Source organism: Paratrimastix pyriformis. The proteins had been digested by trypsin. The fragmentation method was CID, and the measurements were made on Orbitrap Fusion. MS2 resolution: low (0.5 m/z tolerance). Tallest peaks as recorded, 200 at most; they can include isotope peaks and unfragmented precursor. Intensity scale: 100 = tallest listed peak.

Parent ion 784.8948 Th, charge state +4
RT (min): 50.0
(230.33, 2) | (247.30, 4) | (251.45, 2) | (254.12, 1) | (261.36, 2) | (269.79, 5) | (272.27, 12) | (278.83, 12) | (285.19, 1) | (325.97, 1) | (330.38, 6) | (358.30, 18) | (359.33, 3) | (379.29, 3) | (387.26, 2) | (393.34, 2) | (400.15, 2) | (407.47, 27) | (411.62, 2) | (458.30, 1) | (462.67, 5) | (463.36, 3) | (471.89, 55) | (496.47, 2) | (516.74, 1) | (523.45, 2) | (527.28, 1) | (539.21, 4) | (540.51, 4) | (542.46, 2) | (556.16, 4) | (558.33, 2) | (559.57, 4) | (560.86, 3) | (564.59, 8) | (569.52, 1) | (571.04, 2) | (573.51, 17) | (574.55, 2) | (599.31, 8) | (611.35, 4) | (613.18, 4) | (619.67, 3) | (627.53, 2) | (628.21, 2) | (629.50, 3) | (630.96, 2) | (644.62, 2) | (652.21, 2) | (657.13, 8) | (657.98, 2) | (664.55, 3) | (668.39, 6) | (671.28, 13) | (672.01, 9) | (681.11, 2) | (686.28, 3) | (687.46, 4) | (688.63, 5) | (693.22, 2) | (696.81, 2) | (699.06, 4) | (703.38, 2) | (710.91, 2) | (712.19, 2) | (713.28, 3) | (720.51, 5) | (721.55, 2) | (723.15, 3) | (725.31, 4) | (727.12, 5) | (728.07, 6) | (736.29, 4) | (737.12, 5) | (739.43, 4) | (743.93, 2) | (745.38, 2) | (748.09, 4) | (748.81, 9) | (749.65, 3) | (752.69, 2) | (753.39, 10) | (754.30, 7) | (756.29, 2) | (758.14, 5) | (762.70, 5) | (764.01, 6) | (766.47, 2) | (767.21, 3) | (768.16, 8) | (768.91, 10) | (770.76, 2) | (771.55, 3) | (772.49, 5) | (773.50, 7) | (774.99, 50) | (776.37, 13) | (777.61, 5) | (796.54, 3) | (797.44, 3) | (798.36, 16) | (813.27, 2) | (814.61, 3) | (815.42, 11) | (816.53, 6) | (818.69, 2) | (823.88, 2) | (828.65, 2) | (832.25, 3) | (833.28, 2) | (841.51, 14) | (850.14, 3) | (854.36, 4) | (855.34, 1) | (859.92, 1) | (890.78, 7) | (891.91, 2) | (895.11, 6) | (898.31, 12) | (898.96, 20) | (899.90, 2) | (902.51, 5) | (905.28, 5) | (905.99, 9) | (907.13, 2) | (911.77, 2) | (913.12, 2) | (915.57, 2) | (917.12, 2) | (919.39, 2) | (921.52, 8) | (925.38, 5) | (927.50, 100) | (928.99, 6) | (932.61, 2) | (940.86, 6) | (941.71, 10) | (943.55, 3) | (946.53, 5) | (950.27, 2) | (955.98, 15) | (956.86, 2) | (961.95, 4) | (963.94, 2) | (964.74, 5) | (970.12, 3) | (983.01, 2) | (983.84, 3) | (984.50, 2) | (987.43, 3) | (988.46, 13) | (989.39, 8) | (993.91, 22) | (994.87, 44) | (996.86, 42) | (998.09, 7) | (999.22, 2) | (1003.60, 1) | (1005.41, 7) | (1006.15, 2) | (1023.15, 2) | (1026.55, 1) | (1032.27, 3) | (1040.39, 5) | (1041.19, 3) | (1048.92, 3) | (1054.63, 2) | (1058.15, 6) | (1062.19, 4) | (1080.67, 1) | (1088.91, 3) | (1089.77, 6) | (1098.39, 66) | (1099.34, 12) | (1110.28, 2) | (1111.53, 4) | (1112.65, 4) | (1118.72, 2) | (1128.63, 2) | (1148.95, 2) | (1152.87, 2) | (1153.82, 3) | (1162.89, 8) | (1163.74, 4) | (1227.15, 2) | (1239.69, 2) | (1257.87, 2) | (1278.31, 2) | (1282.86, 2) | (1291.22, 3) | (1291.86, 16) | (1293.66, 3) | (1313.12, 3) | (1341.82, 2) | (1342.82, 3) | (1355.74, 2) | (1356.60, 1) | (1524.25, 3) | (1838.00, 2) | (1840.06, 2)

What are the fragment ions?
272.27: y2, 278.83: y4(2+), 330.38: a1, 358.30: b1, 359.33: b1 iso1, 407.47: y7(2+), 471.89: y8(2+), 564.59: b9-H2O(2+) or y10(2+), 573.51: b9(2+), 599.31: b4, 671.28: b11(2+), 686.28: b5, 748.81: b13(2+), 774.99: y22(3+), 798.36: b14(2+) or b6-NH3, 815.42: b6, 816.53: b6 iso1, 850.14: y16(2+), 898.31: y17(2+), 902.51: b7, 927.50: y27(3+), 955.98: b26(3+), 988.46: b27(3+), 996.86: y19(2+), 1098.39: b20(2+), 1162.89: b21(2+)

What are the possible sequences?
(+229.16)-QPSGSESSRPVPGVSQAQADEGAEQRPR - 0.99